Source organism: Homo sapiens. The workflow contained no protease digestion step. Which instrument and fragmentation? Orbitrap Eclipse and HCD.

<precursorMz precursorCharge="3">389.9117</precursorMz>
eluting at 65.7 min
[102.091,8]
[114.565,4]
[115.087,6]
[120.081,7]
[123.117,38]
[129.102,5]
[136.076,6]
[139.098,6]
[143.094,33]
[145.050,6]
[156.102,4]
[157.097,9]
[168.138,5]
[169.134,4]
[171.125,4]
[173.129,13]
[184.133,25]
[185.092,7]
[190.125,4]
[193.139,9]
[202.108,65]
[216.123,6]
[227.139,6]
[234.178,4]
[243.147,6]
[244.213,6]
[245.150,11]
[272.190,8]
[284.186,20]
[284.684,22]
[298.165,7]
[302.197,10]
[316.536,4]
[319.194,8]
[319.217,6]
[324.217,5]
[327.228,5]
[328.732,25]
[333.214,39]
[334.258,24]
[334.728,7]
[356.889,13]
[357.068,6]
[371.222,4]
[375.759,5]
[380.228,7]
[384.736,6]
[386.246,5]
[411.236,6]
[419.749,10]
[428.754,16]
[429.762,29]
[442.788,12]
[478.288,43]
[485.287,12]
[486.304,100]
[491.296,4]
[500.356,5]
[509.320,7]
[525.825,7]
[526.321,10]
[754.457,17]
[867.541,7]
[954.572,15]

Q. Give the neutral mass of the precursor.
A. The neutral mass is 1166.713 Da, from (m/z − 1.00728) × 3.

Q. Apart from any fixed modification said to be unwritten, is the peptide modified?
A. Modifications to report: none.

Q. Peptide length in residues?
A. Length: 10 residues.

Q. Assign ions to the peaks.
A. y4 500.356, y5++ +R 328.732, y6++ +D 386.246, y7++ +I 442.788, y8++ +S 486.304, y9+++ +P 356.889, y6-NH3 754.457, y7-NH3 867.541, y8-NH3 954.572, y9-H2O++ 525.825, y9-NH3++ 526.321, a2 169.134

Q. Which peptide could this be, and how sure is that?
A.
#1 VPSIDRLRVL, 0.99